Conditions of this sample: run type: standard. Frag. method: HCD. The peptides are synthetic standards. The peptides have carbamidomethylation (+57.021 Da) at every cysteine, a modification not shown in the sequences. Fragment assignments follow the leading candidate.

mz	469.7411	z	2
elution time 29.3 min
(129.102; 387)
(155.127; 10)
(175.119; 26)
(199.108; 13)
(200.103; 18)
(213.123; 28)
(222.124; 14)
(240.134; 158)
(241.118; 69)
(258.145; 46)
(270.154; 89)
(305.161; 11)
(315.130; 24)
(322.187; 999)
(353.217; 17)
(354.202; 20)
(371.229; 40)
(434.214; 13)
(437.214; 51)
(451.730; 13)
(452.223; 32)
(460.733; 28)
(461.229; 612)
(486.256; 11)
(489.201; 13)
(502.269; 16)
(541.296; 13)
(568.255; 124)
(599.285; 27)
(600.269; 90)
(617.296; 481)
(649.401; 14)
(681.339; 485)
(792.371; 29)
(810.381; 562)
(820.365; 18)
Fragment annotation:
- 175.119: y1 +R
- 322.187: y2 +F
- 437.214: y3 +D
- 568.255: y4 +M
- 681.339: y5 +L
- 810.381: y6 +E
- 258.145: b2 +KE
- 371.229: b3 +L
- 502.269: b4 +M
- 617.296: b5 +D
- 305.161: y2-17
- 792.371: y6-18
- 240.134: b2-18
- 241.118: b2-17
- 353.217: b3-18
- 354.202: b3-17
- 599.285: b5-18
- 600.269: b5-17
- 460.733: p-18^2
- 461.229: p-17^2
- 489.201: internal ELMD
Hits:
1) KELMDFR (almost certain, 99%)
Modified residues: none
Elemental formula: C41H67N11O12S
Calculated mass: 937.4691 Da
Mass error: -1.6 ppm
Matched intensity: 85%
Bonds covered: 6 of 6
Neutral mass: 937.468 Da
Order taken from the database: none